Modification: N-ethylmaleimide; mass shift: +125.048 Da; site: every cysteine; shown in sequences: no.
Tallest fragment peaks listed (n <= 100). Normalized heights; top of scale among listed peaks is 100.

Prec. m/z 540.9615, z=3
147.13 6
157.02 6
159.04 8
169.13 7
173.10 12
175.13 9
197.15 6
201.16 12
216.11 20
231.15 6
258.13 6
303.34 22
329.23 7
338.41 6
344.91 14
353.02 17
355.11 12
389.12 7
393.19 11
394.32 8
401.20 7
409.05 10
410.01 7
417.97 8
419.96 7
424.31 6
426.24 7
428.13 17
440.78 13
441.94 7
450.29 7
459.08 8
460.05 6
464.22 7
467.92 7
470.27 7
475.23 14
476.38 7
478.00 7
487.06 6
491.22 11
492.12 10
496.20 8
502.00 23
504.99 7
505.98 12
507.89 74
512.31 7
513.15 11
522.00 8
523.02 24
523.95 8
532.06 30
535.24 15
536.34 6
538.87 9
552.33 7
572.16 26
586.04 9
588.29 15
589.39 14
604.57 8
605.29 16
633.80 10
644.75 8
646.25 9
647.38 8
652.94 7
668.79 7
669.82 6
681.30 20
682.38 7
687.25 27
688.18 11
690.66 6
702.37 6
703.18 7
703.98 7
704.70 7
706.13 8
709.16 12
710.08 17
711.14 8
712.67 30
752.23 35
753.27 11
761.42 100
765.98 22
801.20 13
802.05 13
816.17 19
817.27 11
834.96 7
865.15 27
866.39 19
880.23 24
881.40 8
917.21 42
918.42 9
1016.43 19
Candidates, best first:
1. VPSAHIVTEDGNLIR (secure, 99%)
Modified residues: none | Precursor error: -0.3 ppm | Matched intensity: 36% | Cleavages seen: 10 of 14 | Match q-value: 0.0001 | Neutral mass: 1619.863 Da | Residues the ladder does not order: S3-A4, H5-I6, G11-N12
Fragment assignments:
157.02,y1-H2O
175.13,y1
197.15,b2
201.16,y3 2+
355.11,b4
401.20,y3
409.05,y7 2+
507.89,y14 3+
572.16,y5
605.29,b6
633.80,y11 2+
687.25,y6
688.18,y6 isotope
712.67,y13 2+
752.23,y14-H2O 2+
761.42,y14 2+
816.17,y7
817.27,y7 isotope
917.21,y8
1016.43,y9

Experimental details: Proteolysis was carried out with trypsin. Acquisition: HCD on Orbitrap Fusion Lumos. Fragments were measured at unit resolution, so match them within 0.5 m/z.